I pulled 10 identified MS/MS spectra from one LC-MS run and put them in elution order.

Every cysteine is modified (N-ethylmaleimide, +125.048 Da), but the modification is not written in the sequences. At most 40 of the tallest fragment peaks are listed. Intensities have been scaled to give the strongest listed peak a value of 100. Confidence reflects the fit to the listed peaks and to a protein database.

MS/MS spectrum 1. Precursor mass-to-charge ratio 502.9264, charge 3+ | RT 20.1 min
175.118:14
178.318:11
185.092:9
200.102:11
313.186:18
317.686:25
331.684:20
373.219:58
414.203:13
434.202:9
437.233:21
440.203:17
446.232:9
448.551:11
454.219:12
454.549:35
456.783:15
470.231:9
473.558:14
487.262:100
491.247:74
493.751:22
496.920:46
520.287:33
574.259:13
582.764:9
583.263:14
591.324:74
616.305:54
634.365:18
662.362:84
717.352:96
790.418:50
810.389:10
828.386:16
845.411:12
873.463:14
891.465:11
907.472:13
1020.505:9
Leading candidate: TRYVAAQTENPTR
Est. probability: 99%
Not ruled out: none
PTMs: none; Molecular formula: C63H103N21O22; Theoretical neutral mass: 1505.7587 Da; Matched intensity: 70%; Backbone bonds with an ion: 8 of 12; Residues the ladder does not order: T1-V4, P11-T12
Marked peaks:
175.118 y1
200.102 int(AQ)
331.684 b6++
373.219 y3
414.203 y7-H2O++
437.233 b8-H2O++
446.232 b8++
470.231 y4-NH3
487.262 y4
496.920 precursor-H2O+++
520.287 b4
591.324 b5
616.305 y5
634.365 a6
662.362 b6
717.352 y6
790.418 b7
828.386 y7-NH3
845.411 y7
873.463 b8-H2O
891.465 b8
1020.505 b9

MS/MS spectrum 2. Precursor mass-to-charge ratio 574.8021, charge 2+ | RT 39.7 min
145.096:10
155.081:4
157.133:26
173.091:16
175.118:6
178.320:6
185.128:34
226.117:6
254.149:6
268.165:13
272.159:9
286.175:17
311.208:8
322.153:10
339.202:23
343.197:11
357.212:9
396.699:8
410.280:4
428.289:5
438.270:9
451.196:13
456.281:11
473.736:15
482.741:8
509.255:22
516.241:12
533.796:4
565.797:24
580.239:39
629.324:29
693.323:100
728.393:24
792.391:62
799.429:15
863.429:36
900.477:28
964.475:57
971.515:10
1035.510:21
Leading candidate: IATAVLEEM[+15.9949]R
Est. probability: 99%
Not ruled out: none
PTMs: oxidation on M9; Molecular formula: C48H85N13O17S; Theoretical neutral mass: 1147.5907 Da; Matched intensity: 96%; Backbone bonds with an ion: 9 of 9; Species: Rhodotorula toruloides; Residues the ladder does not order: none
Marked peaks:
145.096 int(AT-CO)
155.081 int(AT-H2O)
157.133 a2
173.091 int(AT)
175.118 y1
185.128 b2
254.149 int(TAV-H2O)
268.165 b3-H2O
272.159 int(TAV)
286.175 b3
322.153 y2
339.202 b4-H2O
343.197 int(ATAV)
357.212 b4
396.699 y6++
428.289 a5
438.270 b5-H2O
451.196 y3
456.281 b5
473.736 y8-H2O++
482.741 y8++
509.255 y9-H2O++
516.241 y4-CH4SO
565.797 precursor-H2O++
580.239 y4
629.324 y5-CH4SO
693.323 y5
728.393 y6-CH4SO
792.391 y6
799.429 y7-CH4SO
863.429 y7
900.477 y8-CH4SO
964.475 y8
971.515 y9-CH4SO
1035.510 y9

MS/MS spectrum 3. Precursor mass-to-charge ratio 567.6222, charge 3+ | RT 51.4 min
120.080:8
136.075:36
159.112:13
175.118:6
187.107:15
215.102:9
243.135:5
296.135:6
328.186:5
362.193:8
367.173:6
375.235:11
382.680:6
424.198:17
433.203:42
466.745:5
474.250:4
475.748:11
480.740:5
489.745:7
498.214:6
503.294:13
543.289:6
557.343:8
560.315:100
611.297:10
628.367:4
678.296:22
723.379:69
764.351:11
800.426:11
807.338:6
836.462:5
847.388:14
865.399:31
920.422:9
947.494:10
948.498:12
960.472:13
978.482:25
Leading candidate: TGHAM[+15.9949]LHTLYGQSLR
Est. probability: 95%
Not ruled out: none
PTMs: oxidation on M5; Molecular formula: C73H117N23O22S; Theoretical neutral mass: 1699.8464 Da; Matched intensity: 72%; Backbone bonds with an ion: 9 of 14; Residues the ladder does not order: T1-H3, M5-H7, S13-L14
Marked peaks:
136.075 imm. Y
175.118 y1
296.135 b3
362.193 y6++
367.173 b4
375.235 y3
382.680 b7++
424.198 b8-H2O++
433.203 b8++
480.740 b9-H2O++
489.745 b9++
503.294 y4
543.289 y5-NH3
560.315 y5
723.379 y6
764.351 b7
836.462 y7
847.388 b8-H2O
865.399 b8
960.472 b9-H2O
978.482 b9

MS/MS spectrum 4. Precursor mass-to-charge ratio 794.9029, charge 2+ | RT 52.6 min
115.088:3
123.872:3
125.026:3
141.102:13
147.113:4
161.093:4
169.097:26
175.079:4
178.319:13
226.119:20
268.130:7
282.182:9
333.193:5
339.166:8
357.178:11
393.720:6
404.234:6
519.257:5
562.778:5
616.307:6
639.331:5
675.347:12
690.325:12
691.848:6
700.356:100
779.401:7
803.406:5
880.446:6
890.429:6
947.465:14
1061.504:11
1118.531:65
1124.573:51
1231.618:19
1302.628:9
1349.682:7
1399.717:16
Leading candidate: APAPQPFTPEVYGSK
Est. probability: 90%
Not ruled out: none
PTMs: none; Molecular formula: C74H109N17O22; Theoretical neutral mass: 1587.7933 Da; Matched intensity: 39%; Backbone bonds with an ion: 6 of 14; Residues the ladder does not order: A1-P2, P4-Q5, P6-F7, P9-S14
Marked peaks:
141.102 a2
147.113 y1
169.097 b2
562.778 y10++
675.347 y12++
779.401 y7
880.446 y8
890.429 b9-NH3
1118.531 b11-NH3
1124.573 y10
1349.682 y12
Probably mixed in: STPALGNGSLGNDAWK/2 at m/z 794.39, with y2 333.193, b4 357.178, y3 404.234, y4 519.257, y6 690.325, y7 803.406, y9 947.465, y10 1061.504, y12 1231.618

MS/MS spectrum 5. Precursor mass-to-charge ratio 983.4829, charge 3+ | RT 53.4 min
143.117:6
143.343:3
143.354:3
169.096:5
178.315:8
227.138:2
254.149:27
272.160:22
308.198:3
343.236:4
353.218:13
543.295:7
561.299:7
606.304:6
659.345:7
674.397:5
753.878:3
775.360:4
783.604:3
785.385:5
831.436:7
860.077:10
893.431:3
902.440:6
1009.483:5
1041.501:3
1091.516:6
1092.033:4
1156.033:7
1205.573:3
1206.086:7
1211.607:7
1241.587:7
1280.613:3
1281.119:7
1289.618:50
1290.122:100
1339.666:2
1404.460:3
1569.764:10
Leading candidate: GITVPAVETYNPHPSSSPPADTAPASTQR
Est. probability: 90%
Not ruled out: none
PTMs: none; Molecular formula: C127H198N36O45; Theoretical neutral mass: 2947.4312 Da; Matched intensity: 76%; Backbone bonds with an ion: 10 of 28; Species: Rhodotorula toruloides; Residues the ladder does not order: G1-T3, P5-A6, T9-N11, P12-H13, P14-S17, P18-D21, T22-A23, P24-R29
Marked peaks:
143.117 a2
169.096 int(PA)
254.149 b3-H2O
272.160 b3
353.218 b4-H2O
606.304 y12++
659.345 y6
785.385 y16++
831.436 y8
893.431 y18-H2O++
902.440 y18++
1091.516 y21++
1156.033 y22++
1205.573 y23++
1211.607 y12
1280.613 y13-H2O
1281.119 y25-NH3++
1289.618 y25++
1290.122 y25++ isotope
1569.764 y16

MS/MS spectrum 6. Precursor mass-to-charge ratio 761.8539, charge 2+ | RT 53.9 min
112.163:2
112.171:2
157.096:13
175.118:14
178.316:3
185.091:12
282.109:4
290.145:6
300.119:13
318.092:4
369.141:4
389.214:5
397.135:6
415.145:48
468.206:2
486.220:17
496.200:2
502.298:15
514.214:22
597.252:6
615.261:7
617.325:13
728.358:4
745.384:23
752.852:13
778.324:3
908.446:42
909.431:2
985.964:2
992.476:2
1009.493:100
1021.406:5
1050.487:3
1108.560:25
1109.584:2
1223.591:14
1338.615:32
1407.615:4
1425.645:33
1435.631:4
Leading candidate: PSDDVTYQDLVDR
Est. probability: 99%
Not ruled out: none
PTMs: none; Molecular formula: C64H99N17O26; Theoretical neutral mass: 1521.6947 Da; Matched intensity: 94%; Backbone bonds with an ion: 12 of 12; Residues the ladder does not order: none
Marked peaks:
157.096 a2
175.118 y1
185.091 b2
282.109 b3-H2O
290.145 y2
300.119 b3
318.092 int(SDD)
389.214 y3
397.135 b4-H2O
415.145 b4
486.220 a5
496.200 b5-H2O
502.298 y4
514.214 b5
597.252 b6-H2O
615.261 b6
617.325 y5
728.358 y6-NH3
745.384 y6
752.852 precursor-H2O++
778.324 b7
908.446 y7
992.476 y8-NH3
1009.493 y8
1021.406 b9
1108.560 y9
1223.591 y10
1338.615 y11
1425.645 y12

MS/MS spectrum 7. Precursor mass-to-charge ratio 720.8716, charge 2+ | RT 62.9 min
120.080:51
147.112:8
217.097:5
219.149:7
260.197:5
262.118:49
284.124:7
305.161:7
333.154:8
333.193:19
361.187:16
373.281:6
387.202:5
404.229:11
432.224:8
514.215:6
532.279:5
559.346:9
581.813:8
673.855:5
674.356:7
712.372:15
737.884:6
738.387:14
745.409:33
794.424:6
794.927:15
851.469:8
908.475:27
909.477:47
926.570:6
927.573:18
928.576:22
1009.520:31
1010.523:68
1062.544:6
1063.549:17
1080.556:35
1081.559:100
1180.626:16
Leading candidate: GGFVATYGEGELLK
Est. probability: 99%
Not ruled out: none
PTMs: none; Molecular formula: C66H101N15O21; Theoretical neutral mass: 1439.7296 Da; Matched intensity: 42%; Backbone bonds with an ion: 9 of 13; Residues the ladder does not order: G1-F3, G8-E9, G10-E11
Marked peaks:
120.080 imm. F
147.112 y1
260.197 y2
262.118 b3
333.193 a4
361.187 b4
373.281 y3
404.229 a5
432.224 b5
559.346 y5
745.409 y7
908.475 y8
1009.520 y9
1062.544 y10-H2O
1080.556 y10

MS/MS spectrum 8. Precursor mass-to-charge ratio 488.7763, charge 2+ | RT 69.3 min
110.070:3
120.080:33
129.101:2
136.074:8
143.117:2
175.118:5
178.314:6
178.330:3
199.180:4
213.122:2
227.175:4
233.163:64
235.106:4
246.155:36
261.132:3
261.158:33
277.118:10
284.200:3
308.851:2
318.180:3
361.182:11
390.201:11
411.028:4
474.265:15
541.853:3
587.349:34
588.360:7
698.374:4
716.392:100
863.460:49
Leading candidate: IFELLDAR
Est. probability: 90%
Not ruled out: none
PTMs: none; Molecular formula: C45H73N11O13; Theoretical neutral mass: 975.5389 Da; Matched intensity: 88%; Backbone bonds with an ion: 7 of 7; Residues the ladder does not order: none
Marked peaks:
120.080 imm. F
175.118 y1
199.180 int(LL-CO)
227.175 int(LL)
233.163 a2
246.155 y2
261.158 b2
277.118 int(FE)
361.182 y3
390.201 b3
474.265 y4
587.349 y5
698.374 y6-H2O
716.392 y6
863.460 y7

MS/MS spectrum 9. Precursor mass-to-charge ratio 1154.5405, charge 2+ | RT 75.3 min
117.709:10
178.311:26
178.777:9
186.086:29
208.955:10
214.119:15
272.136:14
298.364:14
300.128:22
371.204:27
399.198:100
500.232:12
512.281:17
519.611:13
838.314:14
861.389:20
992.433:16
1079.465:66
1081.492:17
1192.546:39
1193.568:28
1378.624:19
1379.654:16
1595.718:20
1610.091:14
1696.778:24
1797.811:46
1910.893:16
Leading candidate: NANVITTDTWISMGQEEEAAK
Est. probability: 90%
Not ruled out: none
PTMs: none; Molecular formula: C97H154N26O37S; Theoretical neutral mass: 2307.0689 Da; Matched intensity: 57%; Backbone bonds with an ion: 9 of 20; Residues the ladder does not order: N1-A2, T6-T9, G14-K21
Marked peaks:
186.086 b2
214.119 int(NV)
272.136 a3
300.128 b3
371.204 a4
399.198 b4
512.281 b5
861.389 y8
992.433 y9
1079.465 y10
1192.546 y11
1378.624 y12

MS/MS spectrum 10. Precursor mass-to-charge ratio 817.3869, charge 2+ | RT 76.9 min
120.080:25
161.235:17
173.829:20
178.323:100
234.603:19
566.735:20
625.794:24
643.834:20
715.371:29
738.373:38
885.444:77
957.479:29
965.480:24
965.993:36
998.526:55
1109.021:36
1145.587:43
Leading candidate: MGANDFIFANASTFK
Est. probability: 90%
Not ruled out: none
PTMs: none; Molecular formula: C74H108N18O22S; Theoretical neutral mass: 1632.7606 Da; Matched intensity: 39%; Backbone bonds with an ion: 4 of 14; Residues the ladder does not order: M1-D5, A9-K15
Marked peaks:
120.080 imm. F
738.373 y7
885.444 y8
998.526 y9
1145.587 y10

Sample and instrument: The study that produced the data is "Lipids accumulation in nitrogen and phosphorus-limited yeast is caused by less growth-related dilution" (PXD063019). Organisms in this study: Yarrowia lipolytica and Rhodotorula toruloides. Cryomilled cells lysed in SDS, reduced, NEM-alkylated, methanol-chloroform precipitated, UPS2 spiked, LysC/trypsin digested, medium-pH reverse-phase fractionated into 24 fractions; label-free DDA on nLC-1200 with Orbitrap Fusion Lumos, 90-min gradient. Sample conditions: strain: IFO0880; material: cells; method: label-free data-dependent acquisition, Orbitrap Fusion Lumos. The peptides come from proteins digested with trypsin. The method of fragmentation was HCD.